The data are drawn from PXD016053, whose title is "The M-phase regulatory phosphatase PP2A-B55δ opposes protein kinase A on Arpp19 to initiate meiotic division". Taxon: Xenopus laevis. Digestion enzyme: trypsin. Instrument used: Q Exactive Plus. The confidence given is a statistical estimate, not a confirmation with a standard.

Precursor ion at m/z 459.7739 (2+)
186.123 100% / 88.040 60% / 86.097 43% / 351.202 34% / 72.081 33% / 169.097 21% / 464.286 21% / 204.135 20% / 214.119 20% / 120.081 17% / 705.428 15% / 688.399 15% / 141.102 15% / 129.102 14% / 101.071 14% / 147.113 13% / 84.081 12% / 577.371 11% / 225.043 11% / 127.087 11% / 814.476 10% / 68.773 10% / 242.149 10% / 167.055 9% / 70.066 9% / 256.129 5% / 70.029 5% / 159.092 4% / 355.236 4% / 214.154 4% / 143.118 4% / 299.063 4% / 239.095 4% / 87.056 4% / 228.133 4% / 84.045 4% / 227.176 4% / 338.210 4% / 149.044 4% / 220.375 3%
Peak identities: y1 +K 147.11 | y2 +G 204.14 | y3 +F 351.20 | y4 +L 464.29 | y5 +I 577.37 | y6 +Q 705.43 | b2 +NV 214.12 | y1-H2O 129.10 | y6-NH3 688.40 | a1 87.06 | a2 186.12 | internal QI-CO 214.15 | internal IL 227.18 | internal VQ 228.13 | internal QI 242.15 | internal QIL 355.24 | immonium V 72.08 | immonium Q-NH3 84.05 | immonium K-NH3 84.08 | immonium L/I 86.10 | immonium Q 101.07 | immonium F 120.08
Best candidate: NVQILFGK
Chance of being right: 0.99
Mods: none
Molecular formula: C43H71N11O11
Precursor mass error: -0.2 ppm
Share of listed intensity explained: 68%
Cleavages seen: 6 of 7
Precursor neutral mass: 917.533 Da
Order not fixed by the main ion series: N1-V2